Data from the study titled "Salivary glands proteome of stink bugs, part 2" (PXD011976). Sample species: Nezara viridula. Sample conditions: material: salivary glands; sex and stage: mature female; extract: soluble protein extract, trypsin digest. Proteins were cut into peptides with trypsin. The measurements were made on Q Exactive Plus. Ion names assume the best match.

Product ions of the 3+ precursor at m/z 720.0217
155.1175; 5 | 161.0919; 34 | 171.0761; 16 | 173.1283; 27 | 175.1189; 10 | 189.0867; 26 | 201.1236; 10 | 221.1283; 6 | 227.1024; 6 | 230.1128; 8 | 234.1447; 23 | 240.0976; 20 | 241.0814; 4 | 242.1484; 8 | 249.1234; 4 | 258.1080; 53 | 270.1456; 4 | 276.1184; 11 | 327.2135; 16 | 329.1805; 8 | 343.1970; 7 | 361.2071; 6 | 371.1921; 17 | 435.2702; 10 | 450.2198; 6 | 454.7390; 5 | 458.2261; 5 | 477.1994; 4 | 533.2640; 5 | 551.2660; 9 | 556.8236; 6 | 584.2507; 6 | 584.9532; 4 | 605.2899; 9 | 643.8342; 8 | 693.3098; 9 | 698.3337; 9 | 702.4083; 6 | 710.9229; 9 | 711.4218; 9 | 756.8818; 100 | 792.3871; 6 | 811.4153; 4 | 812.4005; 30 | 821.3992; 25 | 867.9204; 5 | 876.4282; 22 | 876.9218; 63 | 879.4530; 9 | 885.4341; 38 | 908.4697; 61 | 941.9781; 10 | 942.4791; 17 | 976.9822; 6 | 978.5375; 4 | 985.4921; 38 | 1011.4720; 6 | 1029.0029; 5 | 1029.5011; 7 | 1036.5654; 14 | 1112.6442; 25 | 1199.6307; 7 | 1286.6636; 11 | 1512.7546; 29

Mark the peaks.
y2+ +SK at 234.1447, y4+ +SE at 450.2198, y5+ +T at 551.2660, y6+ +F at 698.3337, y7+ +L at 811.4153, y8+ +P at 908.4697, y8++ at 454.7390, y9+ +K at 1036.5654, y10+ +Y at 1199.6307, y11+ +S at 1286.6636, y11++ at 643.8342, y13+ +PE at 1512.7546, y13++ at 756.8818, y14++ +E at 821.3992, y15++ +Q at 885.4341, y16++ +I at 941.9781, y17++ +S at 985.4921, y18++ +S at 1029.0029, b2+ +TS at 189.0867, b3+ +S at 276.1184, y14-H2O++ at 812.4005, y15-H2O++ at 876.4282, y15-NH3++ at 876.9218, y17-NH3++ at 976.9822, b2-H2O+ at 171.0761, b3-H2O+ at 258.1080, b4-H2O+ at 371.1921, a2+ at 161.0919, int SI-CO at 173.1283, int SI at 201.1236, int FT-CO at 221.1283, int EP at 227.1024, int IQ at 242.1484, int FT at 249.1234, int SIQ at 329.1805, int SIQE at 458.2261, int PESY at 477.1994, int PESYK at 605.2899, y16++ isotope at 942.4791, y18++ isotope at 1029.5011

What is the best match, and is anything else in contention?
TSSIQEPESYKPLFTSESK, 99%

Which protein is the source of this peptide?
ATP-citrate synthase (NEZAVI_LOCUS9410, A0A9P0HD35), residues 463 to 481.

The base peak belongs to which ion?
The ion y13++ gives the peak at m/z 756.8818; it corresponds to the last 13 residues (PESYKPLFTSESK), charge 2+.